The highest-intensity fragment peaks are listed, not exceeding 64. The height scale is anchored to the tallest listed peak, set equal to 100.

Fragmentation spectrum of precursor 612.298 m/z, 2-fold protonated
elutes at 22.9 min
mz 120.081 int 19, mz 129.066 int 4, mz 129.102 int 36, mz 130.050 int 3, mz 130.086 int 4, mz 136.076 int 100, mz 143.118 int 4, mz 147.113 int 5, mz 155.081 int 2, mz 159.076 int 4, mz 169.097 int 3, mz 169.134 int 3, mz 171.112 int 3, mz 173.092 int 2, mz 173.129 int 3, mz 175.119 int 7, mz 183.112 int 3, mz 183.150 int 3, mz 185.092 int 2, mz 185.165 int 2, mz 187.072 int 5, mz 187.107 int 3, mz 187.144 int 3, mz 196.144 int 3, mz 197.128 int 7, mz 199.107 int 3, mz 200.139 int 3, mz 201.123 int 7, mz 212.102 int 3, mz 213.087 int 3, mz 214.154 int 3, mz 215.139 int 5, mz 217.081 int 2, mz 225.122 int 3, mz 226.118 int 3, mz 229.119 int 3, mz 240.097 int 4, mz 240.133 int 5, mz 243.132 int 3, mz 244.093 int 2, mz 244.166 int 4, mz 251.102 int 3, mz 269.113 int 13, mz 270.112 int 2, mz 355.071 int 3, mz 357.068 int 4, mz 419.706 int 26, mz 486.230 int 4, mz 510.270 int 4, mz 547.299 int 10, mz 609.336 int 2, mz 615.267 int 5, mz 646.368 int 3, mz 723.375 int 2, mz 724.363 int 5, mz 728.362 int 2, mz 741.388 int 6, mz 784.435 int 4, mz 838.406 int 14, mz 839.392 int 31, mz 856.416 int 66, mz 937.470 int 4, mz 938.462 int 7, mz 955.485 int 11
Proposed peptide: QLERVDDVYS [75%]; or something unlisted [25%]
Neutral mass: 1222.581 Da
Fragment assignments: 269.113 [y2] | 741.388 [b6] | 856.416 [b7] | 955.485 [b8] | 251.102 [y2-H2O] | 225.122 [b2-NH3] | 510.270 [b4-NH3] | 609.336 [b5-NH3] | 723.375 [b6-H2O] | 724.363 [b6-NH3] | 838.406 [b7-H2O] | 839.392 [b7-NH3] | 419.706 [b7-H2O^2] | 937.470 [b8-H2O] | 938.462 [b8-NH3] | 214.154 [a2] | 215.139 [int. LE-CO] | 243.132 [int. LE] | 486.230 [int. RVDD] | 136.076 [Imm-Y]

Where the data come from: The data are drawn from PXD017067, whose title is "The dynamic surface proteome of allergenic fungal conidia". Experimental condition: organism: Alternaria alternata; material: resting conidia. Proteolysis: trypsin. The experiment used Q Exactive as its mass spectrometer.